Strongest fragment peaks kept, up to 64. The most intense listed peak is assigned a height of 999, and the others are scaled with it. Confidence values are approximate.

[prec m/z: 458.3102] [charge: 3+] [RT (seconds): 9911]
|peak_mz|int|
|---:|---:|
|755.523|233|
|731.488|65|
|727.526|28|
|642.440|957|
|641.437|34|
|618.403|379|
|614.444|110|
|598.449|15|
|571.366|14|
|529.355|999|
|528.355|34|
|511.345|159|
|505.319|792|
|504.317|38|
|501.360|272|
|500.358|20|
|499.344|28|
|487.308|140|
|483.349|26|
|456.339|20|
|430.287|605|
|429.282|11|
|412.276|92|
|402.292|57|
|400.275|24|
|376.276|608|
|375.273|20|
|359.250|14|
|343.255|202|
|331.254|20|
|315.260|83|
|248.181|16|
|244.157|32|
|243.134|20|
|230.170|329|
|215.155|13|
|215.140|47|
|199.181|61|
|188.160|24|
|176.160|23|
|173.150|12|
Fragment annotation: 376.276 is y1 +K[TMT6plex], 505.319 is y2 +E, 618.403 is y3 +L, 731.488 is y4 +L, 343.255 is b1 +[TMT6plex]-L, 430.287 is b2 +S, 529.355 is b3 +V, 642.440 is b4 +L, 755.523 is b5 +L, 359.250 is y1-NH3, 487.308 is y2-H2O, 244.157 is y2-H2O++, 412.276 is b2-H2O, 511.345 is b3-H2O, 315.260 is a1, 402.292 is a2, 501.360 is a3, 614.444 is a4, 727.526 is a5, 215.140 is internal LE-CO, 243.134 is internal LE, 230.170 is cleaved tag
Putative peptide: [TMT6plex]-LSVLLLEK[TMT6plex] [near certain]
Modified residues: a TMT 6/10/11-plex tag on the N-terminus and a TMT 6/10/11-plex tag on K8 | Formula: C59[13C]8H119N11[15N]2O16 | Mass error: -1.4 ppm | Matched intensity: 93% | Source protein: Triokinase/FMN cyclase (TKFC, Q3LXA3) | Position in protein: 435-442 | Order not fixed by the main ion series: none

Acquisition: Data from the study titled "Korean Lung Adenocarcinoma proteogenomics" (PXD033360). Sampled organism(s): Homo sapiens. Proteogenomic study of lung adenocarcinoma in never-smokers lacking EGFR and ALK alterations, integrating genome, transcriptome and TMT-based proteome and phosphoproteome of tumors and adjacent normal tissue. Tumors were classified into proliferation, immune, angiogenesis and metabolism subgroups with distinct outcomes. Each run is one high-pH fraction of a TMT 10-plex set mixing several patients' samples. The digesting enzyme was trypsin. The measurements used Q Exactive as the mass spectrometer and HCD for fragmentation.